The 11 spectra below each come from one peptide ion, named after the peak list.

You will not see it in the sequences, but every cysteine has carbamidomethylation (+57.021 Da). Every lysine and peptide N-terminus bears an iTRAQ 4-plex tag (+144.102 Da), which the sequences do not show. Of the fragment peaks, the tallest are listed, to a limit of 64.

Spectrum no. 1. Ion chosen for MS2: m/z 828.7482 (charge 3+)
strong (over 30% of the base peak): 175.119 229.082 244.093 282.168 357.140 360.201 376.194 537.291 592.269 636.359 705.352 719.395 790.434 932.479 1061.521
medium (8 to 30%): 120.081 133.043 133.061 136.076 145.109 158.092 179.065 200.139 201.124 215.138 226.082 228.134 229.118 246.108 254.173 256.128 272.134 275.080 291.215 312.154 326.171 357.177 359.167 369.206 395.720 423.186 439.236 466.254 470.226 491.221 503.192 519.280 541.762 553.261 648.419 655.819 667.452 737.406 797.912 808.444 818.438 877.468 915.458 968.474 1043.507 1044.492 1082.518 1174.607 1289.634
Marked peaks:
y1	175.119
y3	376.194
y4	491.221
y5	592.269
y6	705.352
y7	818.438
y8	932.479
y9	1061.521
y10	1174.607
y11	1289.634
b1	282.168
b3	466.254
b4	537.291
b5	636.359
b6	737.406
b6²⁺	369.206
b7	808.444
b8	968.474
b9	1082.518
b9²⁺	541.762
b11²⁺	655.819
y1-NH3	158.092
y2-NH3	272.134
y3-NH3	359.167
y8-NH3	915.458
y9-H2O	1043.507
y9-NH3	1044.492
b4-H2O	519.280
b6-H2O	719.395
b6-H2O²⁺	360.201
b7-H2O	790.434
b7-H2O²⁺	395.720
a1	254.173
NL-CO internal	200.139
VT internal	201.124
IT internal	215.138
EN-H2O internal	226.082
NL internal	228.134
LD internal	229.118
EN internal	244.093
PSA internal	256.128
CN internal	275.080
LEN internal	357.177
CNLD internal	503.192
Imm-C(cam)	133.043
cleaved tag	145.109
ID: HPSAVTACNLDLENLITDSNR
Assignment confidence: almost certain, 99%

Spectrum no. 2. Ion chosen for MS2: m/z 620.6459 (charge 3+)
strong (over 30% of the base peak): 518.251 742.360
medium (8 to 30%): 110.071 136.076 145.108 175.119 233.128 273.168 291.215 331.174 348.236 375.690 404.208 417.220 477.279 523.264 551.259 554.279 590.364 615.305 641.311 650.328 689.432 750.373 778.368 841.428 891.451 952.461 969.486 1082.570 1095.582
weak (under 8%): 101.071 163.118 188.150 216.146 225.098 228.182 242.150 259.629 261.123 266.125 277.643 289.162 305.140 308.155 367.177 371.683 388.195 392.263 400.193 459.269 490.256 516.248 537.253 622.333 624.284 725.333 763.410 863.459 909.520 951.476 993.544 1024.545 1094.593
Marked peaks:
y1	175.119
y2	289.162
y3	417.220
y4	554.279
y4²⁺	277.643
y5	641.311
y6	742.360
y6²⁺	371.683
y7	841.428
y8	969.486
y9	1082.570
b1	273.168
b2	404.208
b3	518.251
b4	615.305
b5	778.368
b6	891.451
y3-NH3	400.193
y4-NH3	537.253
y5-NH3	624.284
y6-NH3	725.333
y8-H2O	951.476
y8-NH3	952.461
a3	490.256
a5	750.373
a6	863.459
SH internal	225.098
PY-CO internal	233.128
IQ internal	242.150
PY internal	261.123
HQ internal	266.125
Imm-Q	101.071
Imm-H	110.071
Imm-Y	136.076
cleaved tag	145.108
ID: QMNPYIQVTSHQNR
Assignment confidence: almost certain, 99%

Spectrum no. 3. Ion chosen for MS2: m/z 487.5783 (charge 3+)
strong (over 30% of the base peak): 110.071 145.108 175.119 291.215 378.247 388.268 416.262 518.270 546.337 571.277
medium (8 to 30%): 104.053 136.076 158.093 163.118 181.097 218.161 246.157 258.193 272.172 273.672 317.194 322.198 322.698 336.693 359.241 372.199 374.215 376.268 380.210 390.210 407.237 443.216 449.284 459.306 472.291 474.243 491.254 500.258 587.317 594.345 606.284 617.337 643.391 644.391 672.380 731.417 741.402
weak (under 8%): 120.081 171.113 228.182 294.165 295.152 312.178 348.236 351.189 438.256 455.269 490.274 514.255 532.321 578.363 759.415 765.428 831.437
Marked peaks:
y1	175.119
y2	312.178
y3	443.216
y4	514.255
y5	571.277
b3²⁺	272.172
b4	672.380
b4²⁺	336.693
b5	759.415
b5²⁺	380.210
b7²⁺	474.243
y1-NH3	158.093
y2-H2O	294.165
y2-NH3	295.152
b5-H2O	741.402
a5	731.417
Imm-M	104.053
Imm-H	110.071
cleaved tag	145.108
ID: RLEESMGAMHR
Assignment confidence: almost certain, 99%

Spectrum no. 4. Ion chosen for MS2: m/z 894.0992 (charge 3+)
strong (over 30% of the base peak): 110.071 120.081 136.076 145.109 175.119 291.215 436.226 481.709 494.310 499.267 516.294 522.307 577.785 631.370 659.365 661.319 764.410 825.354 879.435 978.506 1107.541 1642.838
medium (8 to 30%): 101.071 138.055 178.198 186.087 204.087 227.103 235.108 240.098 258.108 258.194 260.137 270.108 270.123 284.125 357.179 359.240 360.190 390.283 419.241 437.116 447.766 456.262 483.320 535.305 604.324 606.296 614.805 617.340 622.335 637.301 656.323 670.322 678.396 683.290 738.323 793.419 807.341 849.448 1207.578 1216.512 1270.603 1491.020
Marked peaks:
y1	175.119
y3	419.241
y4	516.294
y5	617.340
y6	764.410
y7	879.435
y8	978.506
y9	1107.541
y10	1270.603
b1	258.194
b2	359.240
b3	522.307
b4	659.365
b6²⁺	436.226
b9²⁺	577.785
b10²⁺	606.296
b11²⁺	670.322
y4-NH3	499.267
b11-H2O²⁺	661.319
a3	494.310
a4	631.370
GQ internal	186.087
PE internal	227.103
AY internal	235.108
PDG internal	270.108
GPE internal	284.125
Imm-Q	101.071
Imm-H	110.071
Imm-F	120.081
Imm-Y	136.076
cleaved tag	145.109
ID: ITYHPDGPEGQAYEVDFTPPFR
Assignment confidence: almost certain, 99%

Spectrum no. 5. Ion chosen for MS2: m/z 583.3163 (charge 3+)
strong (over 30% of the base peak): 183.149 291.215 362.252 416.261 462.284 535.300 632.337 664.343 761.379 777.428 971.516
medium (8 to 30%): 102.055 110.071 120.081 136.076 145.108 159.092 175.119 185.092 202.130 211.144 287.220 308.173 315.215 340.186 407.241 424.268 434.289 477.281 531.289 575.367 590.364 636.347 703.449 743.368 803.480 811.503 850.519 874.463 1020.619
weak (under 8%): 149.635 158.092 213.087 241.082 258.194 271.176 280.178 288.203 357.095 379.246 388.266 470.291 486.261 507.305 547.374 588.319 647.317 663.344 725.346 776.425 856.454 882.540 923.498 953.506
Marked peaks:
y1	175.119
y2	288.203
y4	416.261
y5	531.289
y6	632.337
y7	761.379
y9	971.516
y9²⁺	486.261
b1	308.173
b2	407.241
b3	535.300
b4	664.343
b5	777.428
y1-NH3	158.092
y2-NH3	271.176
y7-H2O	743.368
y9-H2O	953.506
b4-NH3	647.317
a1	280.178
a2	379.246
a3	507.305
a4	636.347
LP-CO internal	183.149
LP internal	211.144
ELP internal	340.186
Imm-E	102.055
Imm-Y	136.076
cleaved tag	145.108
ID: YVQELPLETDGALR
Assignment confidence: almost certain, 99%

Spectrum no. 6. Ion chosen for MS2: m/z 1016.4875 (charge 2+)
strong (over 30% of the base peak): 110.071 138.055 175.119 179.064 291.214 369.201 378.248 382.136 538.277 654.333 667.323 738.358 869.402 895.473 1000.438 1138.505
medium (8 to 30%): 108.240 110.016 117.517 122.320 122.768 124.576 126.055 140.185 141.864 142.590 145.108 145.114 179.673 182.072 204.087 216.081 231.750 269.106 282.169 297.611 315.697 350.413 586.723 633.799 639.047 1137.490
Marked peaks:
y1	291.214
y2	378.248
y3	538.277
y4	667.323
y5	738.358
y6	869.402
y7	1000.438
y8	1137.490
b1	282.169
b2	369.201
b5	654.333
b7	895.473
HM internal	269.106
Imm-H	110.071
cleaved tag	145.108
ID: HSVGELQHMMAECSK
Assignment confidence: almost certain, 99%

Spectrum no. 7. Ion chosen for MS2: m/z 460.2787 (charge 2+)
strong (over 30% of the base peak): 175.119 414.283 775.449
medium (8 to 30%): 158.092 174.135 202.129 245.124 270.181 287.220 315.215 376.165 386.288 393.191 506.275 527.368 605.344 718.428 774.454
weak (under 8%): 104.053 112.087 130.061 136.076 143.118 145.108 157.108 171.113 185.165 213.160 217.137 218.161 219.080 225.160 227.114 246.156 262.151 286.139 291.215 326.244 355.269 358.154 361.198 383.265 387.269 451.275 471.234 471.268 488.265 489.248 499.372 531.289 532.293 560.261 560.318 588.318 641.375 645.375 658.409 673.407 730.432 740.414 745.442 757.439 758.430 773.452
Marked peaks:
y1	175.119
y2	262.151
y3	393.191
y4	506.275
y5	605.344
y6	718.428
b1	202.129
b2	315.215
b3	414.283
b4	527.368
b5	658.409
b6	745.442
y1-H2O	157.108
y1-NH3	158.092
y2-NH3	245.124
y3-NH3	376.165
y4-H2O	488.265
y4-NH3	489.248
y5-NH3	588.318
a1	174.135
a2	287.220
a3	386.288
a4	499.372
prec-H2O²⁺	451.275
LV-CO internal	185.165
LV internal	213.160
MS internal	219.080
LVL internal	326.244
Imm-M	104.053
Imm-R-NH3	112.087
cleaved tag	145.108
ID: GLVLMSR
Assignment confidence: almost certain, 99%

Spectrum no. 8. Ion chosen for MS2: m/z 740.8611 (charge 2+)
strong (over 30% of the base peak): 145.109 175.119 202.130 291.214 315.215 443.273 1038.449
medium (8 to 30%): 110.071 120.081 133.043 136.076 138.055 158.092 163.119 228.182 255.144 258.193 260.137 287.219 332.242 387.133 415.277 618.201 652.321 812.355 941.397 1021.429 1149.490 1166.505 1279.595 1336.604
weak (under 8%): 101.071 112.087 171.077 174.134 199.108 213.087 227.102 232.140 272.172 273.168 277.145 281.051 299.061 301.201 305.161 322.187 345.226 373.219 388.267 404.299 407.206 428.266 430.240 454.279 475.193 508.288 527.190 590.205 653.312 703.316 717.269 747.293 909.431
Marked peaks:
y1	175.119
y2	322.187
y5	652.321
y6	812.355
y7	941.397
y8	1038.449
y9	1166.505
y10	1279.595
b1	202.130
b2	315.215
b3	443.273
y1-NH3	158.092
y2-NH3	305.161
y8-NH3	1021.429
y9-NH3	1149.490
a1	174.134
a2	287.219
a3	415.277
PE-CO internal	199.108
PE internal	227.102
PEC internal	387.133
PECCA internal	618.201
PECCAV internal	717.269
Imm-Q	101.071
Imm-R-NH3	112.087
Imm-F	120.081
Imm-C(cam)	133.043
cleaved tag	145.109
ID: GLQPECCAVFR
Assignment confidence: almost certain, 99%

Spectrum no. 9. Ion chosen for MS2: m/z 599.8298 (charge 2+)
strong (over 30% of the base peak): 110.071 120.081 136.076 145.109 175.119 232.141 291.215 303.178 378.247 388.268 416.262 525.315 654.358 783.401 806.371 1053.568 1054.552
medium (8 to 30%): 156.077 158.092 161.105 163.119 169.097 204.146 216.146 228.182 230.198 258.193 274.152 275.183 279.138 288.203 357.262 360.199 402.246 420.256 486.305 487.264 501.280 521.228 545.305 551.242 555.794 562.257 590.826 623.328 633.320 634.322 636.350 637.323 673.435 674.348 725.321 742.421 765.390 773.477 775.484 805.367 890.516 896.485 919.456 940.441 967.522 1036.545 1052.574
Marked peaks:
y1	291.215
y2	378.247
y3	525.315
y4	654.358
y5	783.401
y6	896.485
y7	967.522
b1	232.141
b2	303.178
b3	416.262
b4	545.305
b5	674.348
y4-H2O	636.350
y5-H2O	765.390
a1	204.146
a2	275.183
a3	388.268
prec-H2O²⁺	590.826
Imm-F	120.081
cleaved tag	145.109
ID: SALEEFSK
Assignment confidence: almost certain, 99%

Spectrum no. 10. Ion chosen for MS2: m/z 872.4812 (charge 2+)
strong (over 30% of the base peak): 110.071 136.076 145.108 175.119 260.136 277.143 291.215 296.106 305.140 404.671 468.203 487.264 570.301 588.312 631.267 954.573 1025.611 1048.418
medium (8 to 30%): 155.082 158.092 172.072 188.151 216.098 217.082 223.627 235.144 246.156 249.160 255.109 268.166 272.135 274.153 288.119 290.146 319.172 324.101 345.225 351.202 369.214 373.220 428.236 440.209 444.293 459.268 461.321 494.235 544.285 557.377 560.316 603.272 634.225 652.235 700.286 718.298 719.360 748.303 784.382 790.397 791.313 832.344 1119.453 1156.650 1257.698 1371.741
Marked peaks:
y1	175.119
y3	345.225
y9	954.573
y10	1025.611
y11	1156.650
y12	1257.698
y13	1371.741
b1	260.136
b2	373.220
b3	487.264
b4	588.312
y1-NH3	158.092
b4-H2O	570.301
a3	459.268
a4	560.316
PGL internal	268.166
PGLT internal	369.214
cleaved tag	145.108
ID: DLNTMAPGLTIQAVR
Assignment confidence: almost certain, 99%

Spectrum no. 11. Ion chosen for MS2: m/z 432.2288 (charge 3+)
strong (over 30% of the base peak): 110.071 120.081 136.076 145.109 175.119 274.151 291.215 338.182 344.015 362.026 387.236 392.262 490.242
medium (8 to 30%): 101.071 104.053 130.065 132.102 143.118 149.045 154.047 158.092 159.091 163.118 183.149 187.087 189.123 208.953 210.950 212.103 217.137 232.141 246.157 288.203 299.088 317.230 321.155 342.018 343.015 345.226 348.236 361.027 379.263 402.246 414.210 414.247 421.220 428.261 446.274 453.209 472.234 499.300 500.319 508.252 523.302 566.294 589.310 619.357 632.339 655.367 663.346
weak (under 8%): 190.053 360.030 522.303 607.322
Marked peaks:
y1	175.119
y2	338.182
y3	453.209
y4	566.294
y5	663.346
b1	232.141
b2	345.226
b3	446.274
b5	632.339
y1-NH3	158.092
y2-NH3	321.155
b3-H2O	428.261
b4-H2O	499.300
a2	317.230
Imm-Y	136.076
cleaved tag	145.109
ID: SITADPLDYR
Assignment confidence: almost certain, 99%

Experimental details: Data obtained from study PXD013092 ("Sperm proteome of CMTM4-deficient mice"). Organism: Mus musculus. The sample: material: sperm; itraq mix: Cmtm4 knockout and wild type. For digestion, trypsin was used. Acquired on Q Exactive.